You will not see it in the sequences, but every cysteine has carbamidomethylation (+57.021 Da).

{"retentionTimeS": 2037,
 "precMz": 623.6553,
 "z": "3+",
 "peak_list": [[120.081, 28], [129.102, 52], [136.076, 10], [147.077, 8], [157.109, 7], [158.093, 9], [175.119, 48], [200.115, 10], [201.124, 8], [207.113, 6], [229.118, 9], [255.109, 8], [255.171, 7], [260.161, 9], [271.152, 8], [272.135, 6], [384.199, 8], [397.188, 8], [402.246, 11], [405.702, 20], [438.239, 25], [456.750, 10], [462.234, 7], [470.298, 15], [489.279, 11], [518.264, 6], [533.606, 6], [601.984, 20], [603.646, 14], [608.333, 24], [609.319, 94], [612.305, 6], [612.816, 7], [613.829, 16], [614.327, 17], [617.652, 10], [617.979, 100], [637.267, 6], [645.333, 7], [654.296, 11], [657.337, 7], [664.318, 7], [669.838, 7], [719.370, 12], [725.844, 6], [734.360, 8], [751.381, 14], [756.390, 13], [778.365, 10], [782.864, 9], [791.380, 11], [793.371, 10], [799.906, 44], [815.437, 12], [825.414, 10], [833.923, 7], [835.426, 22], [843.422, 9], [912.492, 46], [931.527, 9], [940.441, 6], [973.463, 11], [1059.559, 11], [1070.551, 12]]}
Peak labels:
120.081 → immonium F
157.109 → y(1)-H2O+
158.093 → y(1)-NH3+
175.119 → y(1)+
200.115 → b(1)+
271.152 → b(2)+
272.135 → int(DR)
397.188 → b(7)-NH3++
402.246 → y(3)+
405.702 → b(7)++
456.750 → y(8)++
533.606 → y(14)+++
608.333 → y(10)++
612.816 → b(11)++
617.652 → parent-H2O+++
617.979 → parent-NH3+++
637.267 → b(6)-NH3+
645.333 → y(5)+
654.296 → b(6)+
657.337 → y(11)-NH3++
669.838 → b(12)++
725.844 → b(13)-NH3++
734.360 → b(13)++
751.381 → y(13)++
782.864 → b(14)-NH3++
791.380 → b(14)++
793.371 → b(7)-NH3+
799.906 → y(14)++
815.437 → y(7)+
835.426 → y(15)++
912.492 → y(8)+
940.441 → b(8)-NH3+
1059.559 → y(9)+
Possible peptides: {"(+43.01)-RAPGNDRFPGLNENLR": "99%"}
Modifications: carbamylation on the N-terminus
Bond coverage: 12 of 15
Source protein: Dedicator of cytokinesis protein 8 (DOCK8, Q8NF50)
Protein's organism: Homo sapiens
Precursor neutral mass: 1867.944 Da
Order not fixed by the main ion series: G4-D6, G10-L11

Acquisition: The sample originates from Homo sapiens. Sample conditions: clinical group: histologically normal; time: adult; material: natural killer cells; extract: basic reversed-phase peptide fractionation; method: basic reversed-phase fractionation, LTQ Orbitrap Elite; fraction: 13. The protein sample was treated with trypsin for digestion. The spectra were recorded with HCD fragmentation.